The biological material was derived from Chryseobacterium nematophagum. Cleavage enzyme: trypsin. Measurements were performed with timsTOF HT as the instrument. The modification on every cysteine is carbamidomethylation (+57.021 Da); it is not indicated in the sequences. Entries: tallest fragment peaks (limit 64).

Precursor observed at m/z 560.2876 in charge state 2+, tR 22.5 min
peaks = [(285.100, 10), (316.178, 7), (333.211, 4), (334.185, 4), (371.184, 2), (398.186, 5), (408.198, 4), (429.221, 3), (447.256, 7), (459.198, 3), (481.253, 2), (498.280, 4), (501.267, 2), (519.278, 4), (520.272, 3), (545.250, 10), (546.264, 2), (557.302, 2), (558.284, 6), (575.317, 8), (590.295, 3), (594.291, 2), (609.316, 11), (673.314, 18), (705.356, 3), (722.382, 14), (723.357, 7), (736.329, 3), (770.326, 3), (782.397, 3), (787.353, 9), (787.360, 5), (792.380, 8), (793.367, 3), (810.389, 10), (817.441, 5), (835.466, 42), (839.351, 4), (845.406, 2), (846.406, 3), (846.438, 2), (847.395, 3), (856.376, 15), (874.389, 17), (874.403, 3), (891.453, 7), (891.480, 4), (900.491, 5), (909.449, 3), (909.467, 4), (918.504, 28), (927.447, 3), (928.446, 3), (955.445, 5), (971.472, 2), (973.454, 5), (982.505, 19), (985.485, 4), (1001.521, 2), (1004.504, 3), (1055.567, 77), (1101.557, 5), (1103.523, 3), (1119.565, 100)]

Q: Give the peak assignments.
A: [(333.211, "y3+"), (447.256, "y4+"), (575.317, "y5+"), (722.382, "y6+"), (835.466, "y7+"), (982.505, "y8+"), (285.100, "b2+"), (398.186, "b3+"), (545.250, "b4+"), (673.314, "b5+"), (787.353, "b6+"), (874.389, "b7+"), (973.454, "b8+"), (557.302, "y5-H2O+"), (558.284, "y5-NH3+"), (705.356, "y6-NH3+"), (817.441, "y7-H2O+"), (918.504, "y8-CH4SO+"), (334.185, "b3-CH4SO+"), (481.253, "b4-CH4SO+"), (609.316, "b5-CH4SO+"), (723.357, "b6-CH4SO+"), (770.326, "b6-NH3+"), (810.389, "b7-CH4SO+"), (856.376, "b7-H2O+"), (955.445, "b8-H2O+"), (1119.565, "precursor+")]

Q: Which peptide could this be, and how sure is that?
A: HM[Oxidation]LFQNSVK - almost certain

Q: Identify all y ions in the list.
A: y3, y4, y5, y6, y7 and y8.